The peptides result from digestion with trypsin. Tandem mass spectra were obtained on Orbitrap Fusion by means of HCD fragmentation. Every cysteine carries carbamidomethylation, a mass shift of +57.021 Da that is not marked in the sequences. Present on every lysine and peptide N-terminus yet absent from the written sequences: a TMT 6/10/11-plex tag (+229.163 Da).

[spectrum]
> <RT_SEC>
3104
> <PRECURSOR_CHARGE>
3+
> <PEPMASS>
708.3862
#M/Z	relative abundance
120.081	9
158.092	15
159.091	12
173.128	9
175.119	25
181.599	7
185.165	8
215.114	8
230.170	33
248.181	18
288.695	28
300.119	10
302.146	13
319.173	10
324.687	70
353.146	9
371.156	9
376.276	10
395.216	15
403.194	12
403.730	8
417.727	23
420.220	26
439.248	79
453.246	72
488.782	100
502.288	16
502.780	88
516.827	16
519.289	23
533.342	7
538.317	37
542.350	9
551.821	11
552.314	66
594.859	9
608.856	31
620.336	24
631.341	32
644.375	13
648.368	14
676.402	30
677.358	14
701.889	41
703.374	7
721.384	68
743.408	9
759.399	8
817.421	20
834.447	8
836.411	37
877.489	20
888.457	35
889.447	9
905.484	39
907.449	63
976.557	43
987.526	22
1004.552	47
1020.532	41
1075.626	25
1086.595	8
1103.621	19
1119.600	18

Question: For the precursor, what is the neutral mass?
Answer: 2122.137 Da, i.e. (m/z − 1.00728) × 3.

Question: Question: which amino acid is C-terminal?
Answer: Residue: arginine (R).

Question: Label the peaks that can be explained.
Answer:
175.119  y1
319.173  y3
420.220  y4
519.289  y5
620.336  y6
721.384  y7
836.411  y8
907.449  y9
1020.532  y10
1119.600  y11
533.342  b2
648.368  b3
324.687  b3^2
834.447  b4
417.727  b4^2
905.484  b5
453.246  b5^2
1004.552  b6
502.780  b6^2
1103.621  b7
552.314  b7^2
608.856  b8^2
644.375  b9^2
701.889  b10^2
158.092  y1-17
215.114  y2-17
302.146  y3-17
403.194  y4-17
703.374  y7-18
889.447  y9-18
631.341  b3-17
817.421  b4-17
888.457  b5-17
987.526  b6-17
1086.595  b7-17
743.408  b11-18^2
877.489  a5
976.557  a6
1075.626  a7
120.081  immonium F
159.091  immonium W
230.170  tag ion

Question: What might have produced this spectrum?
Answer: FRDWAVVLADTTVTSGR - 0.99

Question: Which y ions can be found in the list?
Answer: y1, y3, y4, y5, y6, y7, y8, y9, y10 and y11.

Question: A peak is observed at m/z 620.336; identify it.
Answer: m/z 620.336 is labelled y6, which refers to the last 6 residues (TVTSGR), charge 1+.